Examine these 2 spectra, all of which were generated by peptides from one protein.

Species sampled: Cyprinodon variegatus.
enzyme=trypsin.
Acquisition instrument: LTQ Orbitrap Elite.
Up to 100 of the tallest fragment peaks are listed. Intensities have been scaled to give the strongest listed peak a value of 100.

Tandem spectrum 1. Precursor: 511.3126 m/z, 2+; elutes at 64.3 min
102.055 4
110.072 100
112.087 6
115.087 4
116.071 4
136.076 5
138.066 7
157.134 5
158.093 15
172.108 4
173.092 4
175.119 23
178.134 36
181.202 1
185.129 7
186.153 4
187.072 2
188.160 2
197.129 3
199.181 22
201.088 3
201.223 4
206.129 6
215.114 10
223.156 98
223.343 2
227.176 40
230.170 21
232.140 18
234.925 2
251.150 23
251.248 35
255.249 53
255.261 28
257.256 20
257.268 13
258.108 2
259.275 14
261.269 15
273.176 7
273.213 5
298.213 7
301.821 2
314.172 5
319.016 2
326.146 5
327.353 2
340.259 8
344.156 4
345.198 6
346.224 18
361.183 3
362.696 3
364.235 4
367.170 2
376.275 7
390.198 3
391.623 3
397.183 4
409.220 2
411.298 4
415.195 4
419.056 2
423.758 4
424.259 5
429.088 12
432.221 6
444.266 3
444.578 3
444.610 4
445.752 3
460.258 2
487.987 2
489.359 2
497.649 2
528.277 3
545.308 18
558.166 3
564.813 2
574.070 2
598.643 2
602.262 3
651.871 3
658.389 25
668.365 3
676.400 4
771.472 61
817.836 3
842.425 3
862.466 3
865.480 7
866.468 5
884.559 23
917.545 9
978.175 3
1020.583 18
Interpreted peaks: {"175.12": "y(1)", "232.14": "y(2)", "361.18": "y(3)", "432.22": "y(4)", "545.31": "y(5)", "658.39": "y(6)", "771.47": "y(7)", "884.56": "y(8)", "251.15": "b(2)", "364.24": "b(3)", "424.26": "b(8)^2", "158.09": "y(1)-NH3", "215.11": "y(2)-NH3", "344.16": "y(3)-NH3", "415.20": "y(4)-NH3", "528.28": "y(5)-NH3", "346.22": "b(3)-H2O", "223.16": "a(2)", "157.13": "int LA-CO", "173.09": "int AE-CO", "185.13": "int LA", "187.07": "int EG", "199.18": "int II-CO", "201.09": "int AE", "227.18": "int II", "258.11": "int AEG", "298.21": "int ILA", "314.17": "int LAE", "340.26": "int III", "411.30": "int IILA", "102.06": "Imm-E", "110.07": "Imm-H", "112.09": "Imm-R-NH3"}
Rank 1: HIIILAEGR
Conf.: very strong

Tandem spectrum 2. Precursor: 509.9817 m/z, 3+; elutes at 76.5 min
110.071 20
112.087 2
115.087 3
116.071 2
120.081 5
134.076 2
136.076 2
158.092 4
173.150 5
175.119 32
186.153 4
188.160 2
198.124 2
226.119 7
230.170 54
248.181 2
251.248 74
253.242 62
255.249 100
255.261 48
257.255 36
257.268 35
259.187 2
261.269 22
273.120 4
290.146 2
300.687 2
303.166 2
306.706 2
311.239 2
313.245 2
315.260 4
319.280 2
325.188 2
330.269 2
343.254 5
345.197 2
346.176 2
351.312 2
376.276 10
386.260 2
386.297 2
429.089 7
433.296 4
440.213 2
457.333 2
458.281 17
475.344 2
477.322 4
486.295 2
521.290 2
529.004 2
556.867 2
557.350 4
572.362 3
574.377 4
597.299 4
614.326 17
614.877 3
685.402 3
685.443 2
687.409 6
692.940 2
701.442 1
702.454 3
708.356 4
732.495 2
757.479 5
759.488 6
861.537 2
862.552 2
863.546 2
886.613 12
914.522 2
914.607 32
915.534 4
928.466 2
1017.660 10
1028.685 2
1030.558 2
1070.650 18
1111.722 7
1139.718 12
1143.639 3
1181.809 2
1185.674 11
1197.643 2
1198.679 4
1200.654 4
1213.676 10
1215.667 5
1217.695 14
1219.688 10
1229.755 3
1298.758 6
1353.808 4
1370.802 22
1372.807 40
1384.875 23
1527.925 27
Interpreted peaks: {"175.12": "y(1)", "290.15": "y(2)", "614.33": "y(5)", "486.30": "y(6)^2", "1070.65": "y(7)", "1185.67": "y(8)", "343.25": "b(1)", "458.28": "b(2)", "557.35": "b(3)", "914.61": "b(4)", "1139.72": "b(6)", "1353.81": "b(8)", "158.09": "y(1)-NH3", "273.12": "y(2)-NH3", "597.30": "y(5)-NH3", "315.26": "a(1)", "886.61": "a(4)", "1111.72": "a(6)", "1527.93": "precursor", "112.09": "Imm-R-NH3", "230.17": "intact tag"}
Rank 1: (tmt)-IN(deam)VK(tmt)PQVDR
Conf.: very strong

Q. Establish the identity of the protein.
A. adenosylhomocysteinase (A0A3Q2DK66).

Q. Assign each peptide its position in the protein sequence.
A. INVKPQVDR (320-328), HIIILAEGR (336-344).

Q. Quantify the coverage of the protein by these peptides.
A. The coverage comes to 18 of 433 residues, or 4%.